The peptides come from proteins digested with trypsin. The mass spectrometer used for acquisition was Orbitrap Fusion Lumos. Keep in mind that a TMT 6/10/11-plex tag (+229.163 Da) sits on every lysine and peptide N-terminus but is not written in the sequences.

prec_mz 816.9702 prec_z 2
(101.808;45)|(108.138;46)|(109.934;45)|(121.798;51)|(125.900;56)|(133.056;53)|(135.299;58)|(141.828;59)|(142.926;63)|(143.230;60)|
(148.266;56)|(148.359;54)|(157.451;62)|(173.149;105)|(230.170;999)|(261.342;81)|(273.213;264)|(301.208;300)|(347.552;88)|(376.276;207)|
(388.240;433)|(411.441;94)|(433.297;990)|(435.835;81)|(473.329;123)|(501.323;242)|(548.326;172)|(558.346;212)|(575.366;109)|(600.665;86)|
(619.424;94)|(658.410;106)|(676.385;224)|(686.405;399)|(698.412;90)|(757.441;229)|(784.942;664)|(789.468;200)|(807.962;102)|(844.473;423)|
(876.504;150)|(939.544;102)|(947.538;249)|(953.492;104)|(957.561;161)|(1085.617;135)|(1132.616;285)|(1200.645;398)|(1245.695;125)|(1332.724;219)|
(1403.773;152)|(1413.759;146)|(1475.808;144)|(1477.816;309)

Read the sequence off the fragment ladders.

Precursor neutral mass is 1631.926 Da (m/z 816.9702, charge state 2+).

y series | from C-terminus | start H2O + H+ (19.018):
y1 376.276: +357.258 = K(+229.16)
y2 433.297: +57.021 = G
y3 548.326: +115.029 = a gap consistent with D
y4 676.385: +128.059 = Q
y5 789.468: +113.083 = L/I
y6 876.504: +87.036 = S
y7 947.538: +71.034 = A
y9 1132.616: +185.078 = a gap (could be A + N, or G + Q, in either order)
y10 1245.695: +113.079 = L/I
y11 1332.724: +87.029 = S
From the last y ion to the whole peptide (MH+): 300.21 = A with the terminal +229.16

Beginning at a proton (1.007), read the b ions from the N-terminus:
b1 301.208: +300.201 = A with the terminal +229.16
b2 388.240: +87.032 = S
b3 501.323: +113.083 = L/I
b4 558.346: +57.023 = G
b5 686.405: +128.059 = Q
b6 757.441: +71.036 = A
b7 844.473: +87.032 = S
b8 957.561: +113.088 = L/I
b9 1085.617: +128.056 = Q
b10 1200.645: +115.028 = a gap consistent with D
MH+ less water exceeds the last b ion by 414.28, corresponding to a gap (could be G + K(+229.16), in either order)

Putting the steps together: ASLGQASLQ<115.028>GK. This is not a full sequence. Any L could be I.

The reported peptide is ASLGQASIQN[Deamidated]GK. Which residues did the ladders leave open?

115.028: N[Deamidated], 115.027 by calculation
Peptide mass: 1631.925 Da (calculated).

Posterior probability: 0.99
Marked peaks:
mz,ion
230.170,cleaved tag
273.213,a1
301.208,b1
376.276,y1
388.240,b2
433.297,y2
473.329,a3
501.323,b3
548.326,y3
558.346,b4
658.410,a5
676.385,y4
686.405,b5
757.441,b6
789.468,y5
807.962,parent-18(2+)
844.473,b7
876.504,y6
939.544,b8-18
947.538,y7
957.561,b8
1085.617,b9
1132.616,y9
1200.645,b10
1245.695,y10
1332.724,y11